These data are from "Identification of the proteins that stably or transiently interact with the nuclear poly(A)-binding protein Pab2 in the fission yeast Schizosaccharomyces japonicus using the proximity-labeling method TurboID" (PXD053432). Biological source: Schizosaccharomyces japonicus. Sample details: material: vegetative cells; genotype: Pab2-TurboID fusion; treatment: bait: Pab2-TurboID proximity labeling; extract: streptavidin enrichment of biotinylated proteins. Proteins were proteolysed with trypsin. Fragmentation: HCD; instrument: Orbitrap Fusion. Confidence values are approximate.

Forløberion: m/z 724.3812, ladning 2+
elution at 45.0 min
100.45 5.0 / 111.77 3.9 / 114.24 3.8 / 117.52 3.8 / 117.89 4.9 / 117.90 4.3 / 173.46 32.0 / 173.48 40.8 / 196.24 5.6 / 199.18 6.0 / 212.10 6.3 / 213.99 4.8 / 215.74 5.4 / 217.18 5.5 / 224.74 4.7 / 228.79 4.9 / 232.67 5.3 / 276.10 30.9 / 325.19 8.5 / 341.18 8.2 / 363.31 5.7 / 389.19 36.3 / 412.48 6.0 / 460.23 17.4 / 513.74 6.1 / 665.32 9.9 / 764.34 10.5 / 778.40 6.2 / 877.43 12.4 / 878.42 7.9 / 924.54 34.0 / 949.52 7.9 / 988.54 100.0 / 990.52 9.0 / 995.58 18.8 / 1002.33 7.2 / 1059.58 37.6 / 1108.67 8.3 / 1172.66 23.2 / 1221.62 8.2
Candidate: M(ox)QLAPLIEIM(ox)EK
Conf.: fairly high
Mods: oxidation on M1 and oxidation on M10
Chemical formula: C63H110N14O20S2
Theoretical neutral mass: 1446.7462 Da
Precursor mass error: +1.1 ppm
Cleavages seen: 5 of 11
Source protein: Acetyl-CoA/biotin carboxylase (cut6, B6K3W9)
Residues: 930-941
Protein's organism: Schizosaccharomyces japonicus
Ion assignments: 212.10 -> b2-CH4SO; 276.10 -> b2; 325.19 -> b3-CH4SO; 389.19 -> b3; 460.23 -> b4; 665.32 -> y5; 778.40 -> y6; 924.54 -> y8-CH4SO; 988.54 -> y8; 995.58 -> y9-CH4SO; 1059.58 -> y9; 1172.66 -> y10